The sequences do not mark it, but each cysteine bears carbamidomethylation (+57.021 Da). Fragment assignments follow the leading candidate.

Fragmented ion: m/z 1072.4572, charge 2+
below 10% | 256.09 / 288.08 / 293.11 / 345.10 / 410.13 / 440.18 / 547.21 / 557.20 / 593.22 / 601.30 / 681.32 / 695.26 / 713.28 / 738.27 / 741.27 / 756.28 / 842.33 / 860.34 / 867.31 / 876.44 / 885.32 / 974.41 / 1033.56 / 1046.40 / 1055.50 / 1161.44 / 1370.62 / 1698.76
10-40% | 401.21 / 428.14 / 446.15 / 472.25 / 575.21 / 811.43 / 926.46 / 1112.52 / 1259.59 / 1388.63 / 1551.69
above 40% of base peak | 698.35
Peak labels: 698.35 y6 | 575.21 b5-H2O | 401.21 y3 | 1259.59 y11 | 428.14 b4-H2O | 1112.52 y10 | 1388.63 y12 | 1551.69 y13 | 472.25 y4 | 811.43 y7 | 446.15 b4 | 926.46 y8 | 593.22 b5 | 756.28 b6 | 1698.76 y14 | 885.32 b7 | 440.18 int. FYE | 1055.50 y9 | 345.10 b3 | 1370.62 y12-H2O | 738.27 b6-H2O | 288.08 b2 | 867.31 b7-H2O | 681.32 y6-NH3 | 601.30 y5 | 293.11 int. YE
Putative peptide: [Carbamyl]-EDGTFYEFGEDIPEAPER
Assignment confidence: confident
Modified residues: carbamylation on the N-terminus
Elemental formula: C94H130N22O36
Calculated mass: 2142.9018 Da
Precursor mass error: -0.9 ppm
Share of listed intensity explained: 89%
Cleavages seen: 14 of 17
Protein: Asparagine--tRNA ligase, cytoplasmic (NARS1, O43776)
Residues: 408-425
Species: Homo sapiens
Measured neutral mass: 2142.900 Da
Residues the ladder does not order: E1-D2, P16-R18

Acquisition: The sample was sourced from Homo sapiens. The sample: strain: BT-474; material: cultured breast cancer cells; extract: phosphopeptide enrichment; fraction: 2. Digestion: trypsin. The experiment used HCD for fragmentation.